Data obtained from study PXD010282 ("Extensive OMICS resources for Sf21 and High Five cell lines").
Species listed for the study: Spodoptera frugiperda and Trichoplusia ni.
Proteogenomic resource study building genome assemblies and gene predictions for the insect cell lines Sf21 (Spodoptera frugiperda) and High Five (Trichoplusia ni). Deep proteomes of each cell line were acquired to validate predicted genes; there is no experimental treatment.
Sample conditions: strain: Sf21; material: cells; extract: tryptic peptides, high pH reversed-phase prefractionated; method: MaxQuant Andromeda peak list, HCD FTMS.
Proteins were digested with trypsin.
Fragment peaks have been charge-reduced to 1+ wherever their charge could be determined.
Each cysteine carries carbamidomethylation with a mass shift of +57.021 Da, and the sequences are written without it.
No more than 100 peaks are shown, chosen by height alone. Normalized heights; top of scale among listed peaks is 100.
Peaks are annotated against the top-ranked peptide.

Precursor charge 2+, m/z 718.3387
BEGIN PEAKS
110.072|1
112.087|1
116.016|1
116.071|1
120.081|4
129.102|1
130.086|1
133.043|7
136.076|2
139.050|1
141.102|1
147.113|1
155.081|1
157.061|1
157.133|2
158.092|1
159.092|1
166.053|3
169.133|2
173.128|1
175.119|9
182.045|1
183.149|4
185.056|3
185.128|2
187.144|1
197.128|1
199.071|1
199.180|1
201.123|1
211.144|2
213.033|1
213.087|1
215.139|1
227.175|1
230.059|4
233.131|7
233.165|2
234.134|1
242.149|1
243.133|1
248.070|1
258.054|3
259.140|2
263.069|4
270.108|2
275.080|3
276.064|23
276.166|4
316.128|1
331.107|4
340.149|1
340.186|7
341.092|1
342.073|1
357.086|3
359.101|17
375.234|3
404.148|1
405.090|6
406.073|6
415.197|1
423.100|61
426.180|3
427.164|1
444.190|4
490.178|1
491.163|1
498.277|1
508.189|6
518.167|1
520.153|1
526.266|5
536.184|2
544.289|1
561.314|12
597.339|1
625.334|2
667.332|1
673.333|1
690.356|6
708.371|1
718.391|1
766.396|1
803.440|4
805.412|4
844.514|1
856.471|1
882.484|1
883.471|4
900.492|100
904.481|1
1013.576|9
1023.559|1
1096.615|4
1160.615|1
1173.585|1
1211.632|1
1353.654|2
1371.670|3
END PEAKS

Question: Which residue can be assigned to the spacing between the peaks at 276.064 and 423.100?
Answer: Here the gap is 147.036, a match for methionine (M) with oxidation with its residue mass of 147.035.

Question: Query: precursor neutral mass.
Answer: 1434.663 Da, where the mass equals 2 times (m/z − 1.00728).

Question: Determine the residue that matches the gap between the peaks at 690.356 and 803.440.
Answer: The difference is 113.084, which corresponds to leucine or isoleucine (L/I), residue mass 113.084.

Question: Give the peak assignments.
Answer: y1 +R (175.119), y2 +T (276.166), y3 +V (375.234), y4 +W (561.314), y5 +E (690.356), y6 +I (803.440), y7 +P (900.492), y8 +I (1013.576), y9 +M(+15.99) (1160.615), b2 +CD (276.064), b3 +M(+15.99) (423.100), b4 +I (536.184), y1-NH3 (158.092), y2-NH3 (259.140), y4-NH3 (544.289), y5-NH3 (673.333), y7-H2O (882.484), y7-NH3 (883.471), y9-CH4SO (1096.615), y10-CH4SO (1211.632), b2-H2O (258.054), b3-CH4SO (359.101), b3-H2O (405.090), a1 (133.043), a2 (248.070), a4 (508.189), int(VT-CO) (173.128), int(IP-CO) (183.149), int(VT) (201.123), int(IP) (211.144), int(IE-CO) (215.139), int(IE) (243.133), int(DM(+15.99)) (263.069), int(EW) (316.128), int(PIE) (340.186), int(EWV) (415.197), int(PIEW) (526.266), int(PIEWV) (625.334), immonium R-NH3 (112.087), immonium W (159.092)

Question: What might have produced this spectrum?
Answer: CDM(+15.99)IPIEWVTR, very strong

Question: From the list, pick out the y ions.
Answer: y1, y2, y3, y4, y5, y6, y7, y8 and y9.

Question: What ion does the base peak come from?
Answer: The signal at m/z 900.492 is annotated y7: the last 7 residues (PIEWVTR), charge 1+.